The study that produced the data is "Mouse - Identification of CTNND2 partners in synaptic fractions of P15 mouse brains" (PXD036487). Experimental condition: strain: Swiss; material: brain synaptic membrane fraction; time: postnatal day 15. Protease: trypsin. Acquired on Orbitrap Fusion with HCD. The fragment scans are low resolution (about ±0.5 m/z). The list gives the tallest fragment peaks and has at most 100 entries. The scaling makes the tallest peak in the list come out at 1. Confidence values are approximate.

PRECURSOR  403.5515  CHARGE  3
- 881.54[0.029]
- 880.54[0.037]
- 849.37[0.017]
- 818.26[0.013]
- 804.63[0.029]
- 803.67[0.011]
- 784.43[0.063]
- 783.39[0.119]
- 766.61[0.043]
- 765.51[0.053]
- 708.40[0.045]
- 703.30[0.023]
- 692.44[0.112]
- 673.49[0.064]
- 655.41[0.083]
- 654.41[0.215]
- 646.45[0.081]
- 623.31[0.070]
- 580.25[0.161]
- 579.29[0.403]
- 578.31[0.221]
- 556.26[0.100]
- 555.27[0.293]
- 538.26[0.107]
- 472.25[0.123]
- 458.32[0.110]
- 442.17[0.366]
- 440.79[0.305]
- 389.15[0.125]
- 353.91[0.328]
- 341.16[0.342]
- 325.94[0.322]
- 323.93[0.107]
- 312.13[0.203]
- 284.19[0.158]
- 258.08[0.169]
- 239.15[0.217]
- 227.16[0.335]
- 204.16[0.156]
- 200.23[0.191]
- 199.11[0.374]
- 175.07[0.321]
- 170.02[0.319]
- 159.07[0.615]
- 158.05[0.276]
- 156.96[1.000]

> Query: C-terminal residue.
Lysine, i.e. K.

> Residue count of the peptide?
It has 11 residues.

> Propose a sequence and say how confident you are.
1. WAAPEVITHGK	99%

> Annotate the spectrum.
159.07 -> imm. W, 204.16 -> y2, 258.08 -> b2, 341.16 -> y3, 440.79 -> y8(2+), 442.17 -> y4, 538.26 -> y5-NH3, 555.27 -> b5 or y5, 654.41 -> y6 or b6, 765.51 -> y7-H2O, 783.39 -> y7, 784.43 -> y7+i, 880.54 -> y8

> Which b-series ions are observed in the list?
b2.

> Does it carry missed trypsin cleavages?
Missed cleavages: none.

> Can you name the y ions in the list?
y2, y3, y4, y7 and y8.

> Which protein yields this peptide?
Ephrin type-B receptor 6 (Ephb6, O08644), residues 820 to 830 (shared; other genes: 1).